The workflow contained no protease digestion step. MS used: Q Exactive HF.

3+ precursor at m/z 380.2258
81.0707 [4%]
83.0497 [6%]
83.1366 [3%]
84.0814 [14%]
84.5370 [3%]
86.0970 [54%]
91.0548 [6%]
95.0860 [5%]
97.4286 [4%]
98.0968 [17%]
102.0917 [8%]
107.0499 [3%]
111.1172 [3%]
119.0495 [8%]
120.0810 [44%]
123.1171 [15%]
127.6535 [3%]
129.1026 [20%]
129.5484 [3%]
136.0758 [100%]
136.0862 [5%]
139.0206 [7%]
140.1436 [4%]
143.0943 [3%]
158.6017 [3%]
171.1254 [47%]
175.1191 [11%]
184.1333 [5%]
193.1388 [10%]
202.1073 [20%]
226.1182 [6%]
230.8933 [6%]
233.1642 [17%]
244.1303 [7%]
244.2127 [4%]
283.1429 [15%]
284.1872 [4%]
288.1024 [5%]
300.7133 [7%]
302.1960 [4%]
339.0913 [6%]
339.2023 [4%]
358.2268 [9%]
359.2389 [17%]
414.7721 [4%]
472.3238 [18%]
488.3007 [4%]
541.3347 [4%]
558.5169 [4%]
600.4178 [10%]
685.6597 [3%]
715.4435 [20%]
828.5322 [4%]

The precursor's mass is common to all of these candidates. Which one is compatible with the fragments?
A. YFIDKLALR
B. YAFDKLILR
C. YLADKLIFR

It is A, YFIDKLALR.

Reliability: 0.99
Interpreted peaks: {"175.1191": "y1", "359.2389": "y3", "472.3238": "y4", "600.4178": "y5", "300.7133": "y5 2+", "715.4435": "y6", "358.2268": "y6 2+", "828.5322": "y7", "414.7721": "y7 2+", "488.3007": "y8 2+", "283.1429": "a2", "244.1303": "internal DK", "84.0814": "imm K-NH3", "86.0970": "imm L/I", "120.0810": "imm F", "136.0758": "imm Y"}